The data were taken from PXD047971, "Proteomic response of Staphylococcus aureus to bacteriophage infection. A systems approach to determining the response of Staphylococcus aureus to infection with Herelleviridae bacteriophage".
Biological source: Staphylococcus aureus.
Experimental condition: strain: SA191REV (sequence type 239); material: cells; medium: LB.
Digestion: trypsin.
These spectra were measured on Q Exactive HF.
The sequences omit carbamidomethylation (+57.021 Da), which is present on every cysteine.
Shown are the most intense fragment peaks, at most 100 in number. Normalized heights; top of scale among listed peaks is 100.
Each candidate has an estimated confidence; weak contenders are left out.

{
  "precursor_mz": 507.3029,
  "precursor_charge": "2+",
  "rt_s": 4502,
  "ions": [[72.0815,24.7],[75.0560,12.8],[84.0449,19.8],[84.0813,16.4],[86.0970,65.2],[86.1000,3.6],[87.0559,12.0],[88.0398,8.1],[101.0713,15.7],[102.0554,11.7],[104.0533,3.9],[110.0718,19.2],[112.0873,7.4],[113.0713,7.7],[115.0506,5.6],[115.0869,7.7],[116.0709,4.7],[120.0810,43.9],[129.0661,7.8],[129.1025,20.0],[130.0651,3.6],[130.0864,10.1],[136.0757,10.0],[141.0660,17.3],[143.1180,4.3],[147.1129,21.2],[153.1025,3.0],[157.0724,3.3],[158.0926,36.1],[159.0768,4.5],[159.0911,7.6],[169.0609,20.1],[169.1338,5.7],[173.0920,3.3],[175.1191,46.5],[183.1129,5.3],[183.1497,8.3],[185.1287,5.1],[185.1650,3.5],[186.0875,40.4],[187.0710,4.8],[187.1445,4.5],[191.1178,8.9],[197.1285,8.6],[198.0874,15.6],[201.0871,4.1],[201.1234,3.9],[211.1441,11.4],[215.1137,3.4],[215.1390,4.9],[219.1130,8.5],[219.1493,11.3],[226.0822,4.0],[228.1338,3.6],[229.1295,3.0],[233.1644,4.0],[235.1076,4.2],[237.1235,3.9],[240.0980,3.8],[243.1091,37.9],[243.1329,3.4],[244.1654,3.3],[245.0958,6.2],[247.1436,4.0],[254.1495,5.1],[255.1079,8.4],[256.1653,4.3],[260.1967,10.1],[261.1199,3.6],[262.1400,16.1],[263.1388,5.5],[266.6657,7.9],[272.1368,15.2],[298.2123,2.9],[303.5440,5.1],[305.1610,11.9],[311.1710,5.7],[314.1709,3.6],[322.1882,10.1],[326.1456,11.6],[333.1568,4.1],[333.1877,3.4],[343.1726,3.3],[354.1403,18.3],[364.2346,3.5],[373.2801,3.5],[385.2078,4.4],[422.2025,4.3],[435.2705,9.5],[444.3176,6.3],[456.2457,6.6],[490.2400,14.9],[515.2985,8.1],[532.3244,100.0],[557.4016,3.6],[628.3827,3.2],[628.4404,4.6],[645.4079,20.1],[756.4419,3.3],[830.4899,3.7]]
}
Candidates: {"NAAEAIAILK": "99%"}
Mods: none; Elemental formula: C45H80N12O14; Monoisotopic mass: 1012.5917 Da; Matched intensity: 29%; Backbone bonds with an ion: 7 of 9; Organism: Staphylococcus aureus; Measured neutral mass: 1012.591 Da
Peaks accounted for: {"y1": 147.1129, "y2": 260.1967, "y3": 373.2801, "y4": 444.3176, "y5": 557.4016, "y6": 628.4404, "b2": 186.0875, "y1-H2O": 129.1025, "y1-NH3": 130.0864, "b2-NH3": 169.0609, "b3-NH3": 240.0980, "a1": 87.0559, "a2": 158.0926, "a3": 229.1295, "int. AIA": 256.1653, "int. IAI": 298.2123, "int. EAI": 314.1709, "int. AEAI": 385.2078, "imm(E-H2O)": 84.0449, "imm(K-NH3)": 84.0813, "imm(L/I)": 86.0970, "imm(E)": 102.0554}